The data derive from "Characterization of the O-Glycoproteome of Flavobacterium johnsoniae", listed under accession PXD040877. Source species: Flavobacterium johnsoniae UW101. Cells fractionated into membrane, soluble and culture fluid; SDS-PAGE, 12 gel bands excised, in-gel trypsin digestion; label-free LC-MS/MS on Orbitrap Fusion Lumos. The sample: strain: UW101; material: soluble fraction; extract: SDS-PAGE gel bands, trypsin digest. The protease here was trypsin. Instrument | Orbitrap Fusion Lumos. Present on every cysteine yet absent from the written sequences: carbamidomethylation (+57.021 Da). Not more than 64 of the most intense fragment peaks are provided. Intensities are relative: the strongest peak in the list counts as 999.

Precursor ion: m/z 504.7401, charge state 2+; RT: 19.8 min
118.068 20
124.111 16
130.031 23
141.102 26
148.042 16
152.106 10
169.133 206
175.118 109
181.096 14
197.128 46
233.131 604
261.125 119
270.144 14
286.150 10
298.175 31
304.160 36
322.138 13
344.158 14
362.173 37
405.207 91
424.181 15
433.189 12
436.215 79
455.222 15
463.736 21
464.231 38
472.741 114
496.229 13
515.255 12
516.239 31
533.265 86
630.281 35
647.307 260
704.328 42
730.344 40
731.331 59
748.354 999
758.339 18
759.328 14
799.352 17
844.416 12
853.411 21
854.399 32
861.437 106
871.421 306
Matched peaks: 175.118 is y1 +R | 304.160 is y2 +E | 405.207 is y3 +T | 533.265 is y4 +Q | 647.307 is y5 +N | 748.354 is y6 +T | 861.437 is y7 +I | 261.125 is b2 +M[Oxidation]I | 362.173 is b3 +T | 286.150 is y2-H2O | 515.255 is y4-H2O | 516.239 is y4-NH3 | 630.281 is y5-NH3 | 730.344 is y6-H2O | 731.331 is y6-NH3 | 844.416 is y7-NH3 | 197.128 is b2-CH4SO | 298.175 is b3-CH4SO | 344.158 is b3-H2O | 233.131 is a2 | 472.741 is precursor-CH4SO(2+) | 496.229 is precursor-NH3(2+)
Top hit: M[Oxidation]ITNQTER 99%
Modifications: oxidation on M1 | Elemental formula: C39H69N13O16S | Monoisotopic mass: 1007.4706 Da | From protein: DNA-directed RNA polymerase subunit beta (rpoB, A5FIJ3) | Protein's organism: Flavobacterium johnsoniae | Observed mass: 1007.466 Da